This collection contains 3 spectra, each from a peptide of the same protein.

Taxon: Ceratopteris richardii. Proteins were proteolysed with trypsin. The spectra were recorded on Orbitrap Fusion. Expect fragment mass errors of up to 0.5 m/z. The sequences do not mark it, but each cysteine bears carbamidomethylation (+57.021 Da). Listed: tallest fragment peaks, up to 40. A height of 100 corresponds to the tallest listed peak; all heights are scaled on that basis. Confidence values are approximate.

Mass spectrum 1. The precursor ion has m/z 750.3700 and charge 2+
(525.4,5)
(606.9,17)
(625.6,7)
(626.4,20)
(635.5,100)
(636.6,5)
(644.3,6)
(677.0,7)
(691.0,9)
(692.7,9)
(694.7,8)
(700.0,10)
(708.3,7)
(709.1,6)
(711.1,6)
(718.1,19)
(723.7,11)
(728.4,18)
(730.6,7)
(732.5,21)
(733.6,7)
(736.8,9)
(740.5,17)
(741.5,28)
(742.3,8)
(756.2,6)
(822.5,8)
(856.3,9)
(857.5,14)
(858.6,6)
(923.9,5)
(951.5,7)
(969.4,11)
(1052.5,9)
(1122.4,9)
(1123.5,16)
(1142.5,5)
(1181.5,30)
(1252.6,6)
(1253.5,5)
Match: TEGPEEGRLPDATK - 0.99
Peak assignments: y11++ 606.9; y6-H2O or y12-H2O++ 626.4; y12++ 635.5; y6 644.3; y13-H2O++ 691.0; y13++ 700.0; precursor-H2O++ 741.5; b8 856.3; y8 857.5; y8 iso1 858.6; b9-H2O 951.5; b9 969.4; b11 1181.5

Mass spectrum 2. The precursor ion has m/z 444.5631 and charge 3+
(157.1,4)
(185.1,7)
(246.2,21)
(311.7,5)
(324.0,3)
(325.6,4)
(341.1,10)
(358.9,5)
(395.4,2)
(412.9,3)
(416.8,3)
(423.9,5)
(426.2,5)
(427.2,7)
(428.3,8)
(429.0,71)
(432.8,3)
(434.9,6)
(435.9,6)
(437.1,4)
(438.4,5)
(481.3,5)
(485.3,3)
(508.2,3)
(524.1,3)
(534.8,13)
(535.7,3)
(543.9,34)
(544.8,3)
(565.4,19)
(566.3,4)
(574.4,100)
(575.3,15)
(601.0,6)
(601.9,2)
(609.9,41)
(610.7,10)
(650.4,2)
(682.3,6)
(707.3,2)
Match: LAWHAAGTYDVK - 0.99
Peak assignments: a2 157.1; b2 185.1; y2 246.2; y8++ 412.9; y9++ 481.3; b4 508.2; y4 524.1; b10-H2O++ 534.8; b10++ 543.9; y10-H2O++ 565.4; y10++ 574.4; y11++ 609.9; b6 650.4; y6 682.3; b7 707.3

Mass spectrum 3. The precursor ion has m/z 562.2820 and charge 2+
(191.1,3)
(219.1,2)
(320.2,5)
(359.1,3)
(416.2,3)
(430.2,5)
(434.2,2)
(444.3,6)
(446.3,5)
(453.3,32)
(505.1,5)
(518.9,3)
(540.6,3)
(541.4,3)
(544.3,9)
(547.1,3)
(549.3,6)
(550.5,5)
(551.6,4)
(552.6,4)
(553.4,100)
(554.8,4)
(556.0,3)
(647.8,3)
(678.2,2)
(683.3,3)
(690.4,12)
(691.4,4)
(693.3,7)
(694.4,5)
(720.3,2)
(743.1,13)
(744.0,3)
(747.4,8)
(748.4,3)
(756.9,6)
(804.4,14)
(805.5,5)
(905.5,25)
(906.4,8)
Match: SMTGGPFGTIR - 0.99
Peak assignments: a2 191.1; b2 219.1; b3 320.2; b4-H2O 359.1; b5-H2O 416.2; b5 434.2; y4 446.3; y9++ 453.3; y10++ 518.9; precursor-H2O++ 553.4; b7 678.2; y6 690.4; y6 iso1 691.4; y7 747.4; y7 iso1 748.4; y8 804.4; y8 iso1 805.5; y9 905.5; y9 iso1 906.4

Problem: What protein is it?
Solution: L-ascorbate peroxidase (KP509_32G016300, A0A8T2QRY4).

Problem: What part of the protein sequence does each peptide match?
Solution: LAWHAAGTYDVK (39-50), SMTGGPFGTIR (51-61), TEGPEEGRLPDATK (123-136).

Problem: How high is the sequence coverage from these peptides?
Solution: That is 37 of 249 residues, so 15%.